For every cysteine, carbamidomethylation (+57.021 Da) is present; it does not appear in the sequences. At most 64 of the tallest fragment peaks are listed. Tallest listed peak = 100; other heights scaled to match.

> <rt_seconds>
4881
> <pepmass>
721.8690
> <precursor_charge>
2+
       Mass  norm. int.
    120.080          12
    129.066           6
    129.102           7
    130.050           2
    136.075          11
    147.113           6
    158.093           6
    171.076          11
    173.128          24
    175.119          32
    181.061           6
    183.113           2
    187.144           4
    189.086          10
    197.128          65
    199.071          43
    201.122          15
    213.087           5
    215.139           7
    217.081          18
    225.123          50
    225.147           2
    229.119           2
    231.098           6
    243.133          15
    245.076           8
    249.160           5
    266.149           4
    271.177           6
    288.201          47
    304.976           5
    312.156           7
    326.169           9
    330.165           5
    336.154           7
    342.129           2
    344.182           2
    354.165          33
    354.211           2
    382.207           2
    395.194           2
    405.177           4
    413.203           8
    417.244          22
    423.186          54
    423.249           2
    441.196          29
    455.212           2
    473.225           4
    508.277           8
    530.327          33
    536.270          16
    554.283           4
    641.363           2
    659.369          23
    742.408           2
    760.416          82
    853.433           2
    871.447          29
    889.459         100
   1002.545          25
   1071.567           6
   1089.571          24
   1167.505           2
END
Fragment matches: y7 at 889.459, y6 at 760.416, a2 at 197.128, b4-H2O at 423.186, b2 at 225.123, y2 at 288.201, int. ES-H2O at 199.071, y4 at 530.327, b3 at 354.165, y1 at 175.119, y7-H2O at 871.447, b4 at 441.196, y8 at 1002.545, int. SL-CO at 173.128, y9 at 1089.571, y5 at 659.369, y3 at 417.244, int. ES at 217.081, b5-H2O at 536.270, int. SL at 201.122, int. IE at 243.133, int. ES-CO at 189.086, a3 at 326.169, a4 at 413.203, b3-H2O at 336.154, int. IE-CO at 215.139, int. IES-H2O at 312.156, y2-NH3 at 271.177, y9-H2O at 1071.567, y1-NH3 at 158.093, int. ET at 231.098, int. IES at 330.165, int. ET-H2O at 213.087, int. LETE at 473.225, b5 at 554.283, int. LET at 344.182, int. SL-H2O at 183.113, y6-H2O at 742.408, y5-H2O at 641.363
Proposed peptide: [Gln->pyro-Glu]-QIESLETELELR
Posterior probability: 0.99
Molecular formula: C62H103N15O24
Error: -4.6 ppm
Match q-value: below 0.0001
Protein match: Chromosome-associated kinesin KIF4 (Kif4, P33174)
Residues: 820-831
Protein's organism: Mus musculus

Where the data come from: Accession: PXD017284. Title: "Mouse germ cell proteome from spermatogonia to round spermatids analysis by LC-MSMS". This one is from Mus musculus. Recorded for this sample: material: male germ cells; fraction: fraction 1. The peptides result from digestion with trypsin. Recorded with HCD fragmentation (instrument: Q Exactive HF).